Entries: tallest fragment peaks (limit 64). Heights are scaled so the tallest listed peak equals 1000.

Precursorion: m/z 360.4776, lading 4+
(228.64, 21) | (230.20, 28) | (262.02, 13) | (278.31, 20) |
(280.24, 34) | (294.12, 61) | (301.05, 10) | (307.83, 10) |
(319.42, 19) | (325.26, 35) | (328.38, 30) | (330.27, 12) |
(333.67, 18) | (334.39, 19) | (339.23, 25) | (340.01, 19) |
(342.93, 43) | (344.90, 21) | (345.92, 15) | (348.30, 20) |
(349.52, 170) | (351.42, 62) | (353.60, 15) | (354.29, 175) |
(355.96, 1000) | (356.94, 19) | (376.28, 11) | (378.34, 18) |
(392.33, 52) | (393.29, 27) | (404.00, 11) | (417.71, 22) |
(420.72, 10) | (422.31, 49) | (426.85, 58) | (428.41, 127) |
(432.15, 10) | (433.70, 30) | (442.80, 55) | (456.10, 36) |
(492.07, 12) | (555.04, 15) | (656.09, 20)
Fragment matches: {"456.10": "y3 +H[+57.0215]SR", "228.64": "y3^2", "426.85": "y7^2", "342.93": "b2^2 +[+229.1629]-K[+229.1629]P", "392.33": "b3^2 +V", "442.80": "b4^2 +T", "355.96": "precursor-H2O^4"}
Suggested sequence: [+229.1629]-K[+229.1629]PVTVH[+57.0215]SR
Reliability: good, 85%
PTMs: a TMT 6/10/11-plex tag on the N-terminus, a TMT 6/10/11-plex tag on K1 and carbamidomethylation on H6; Molecular formula: C58[13C]8H113N17[15N]2O16; Bond coverage: 5 of 7; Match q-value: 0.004; Source protein: Large ribosomal subunit protein eL19 (Rpl19, P84099); Protein's organism: Mus musculus

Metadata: This sample is of Mus musculus origin. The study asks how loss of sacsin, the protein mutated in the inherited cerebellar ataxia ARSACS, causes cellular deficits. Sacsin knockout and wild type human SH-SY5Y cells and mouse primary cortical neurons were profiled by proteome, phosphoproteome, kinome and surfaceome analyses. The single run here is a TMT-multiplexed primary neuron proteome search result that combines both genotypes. Proteins were proteolysed with trypsin. The fragments were produced by CID. Fragment tolerance: 0.5 m/z.